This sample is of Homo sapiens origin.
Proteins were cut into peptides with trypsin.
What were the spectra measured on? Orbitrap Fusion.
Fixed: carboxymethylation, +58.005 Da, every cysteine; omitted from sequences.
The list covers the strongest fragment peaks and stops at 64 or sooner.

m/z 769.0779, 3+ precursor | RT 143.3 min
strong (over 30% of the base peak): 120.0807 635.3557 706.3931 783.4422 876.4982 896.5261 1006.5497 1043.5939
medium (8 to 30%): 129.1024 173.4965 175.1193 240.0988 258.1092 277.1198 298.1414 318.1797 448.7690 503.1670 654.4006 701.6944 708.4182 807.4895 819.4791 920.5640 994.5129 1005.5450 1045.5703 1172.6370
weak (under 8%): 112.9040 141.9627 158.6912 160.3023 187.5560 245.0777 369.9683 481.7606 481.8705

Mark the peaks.
ion	m/z
y1	175.1193
y5	635.3557
y5²⁺	318.1797
y6	706.3931
y7	819.4791
y8	876.4982
y9	1005.5450
b6	654.4006
b7	783.4422
b8	896.5261
b8²⁺	448.7690
b9	1043.5939
b10	1172.6370
int(EQ-H2O)	240.0988
int(EQ)	258.1092
int(FE)	277.1198
immonium F	120.0807
y9 isotope	1006.5497

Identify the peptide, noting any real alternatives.
ELRAALELFEQEGLAPYLSR, high

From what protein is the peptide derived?
Bifunctional ligase/repressor BirA (birA, P06709, Escherichia coli), residues 245 to 264.

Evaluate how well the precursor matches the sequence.
From the calculated m/z, 769.0777, an error of +0.2 ppm follows.

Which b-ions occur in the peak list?
b6, b7, b8, b9 and b10.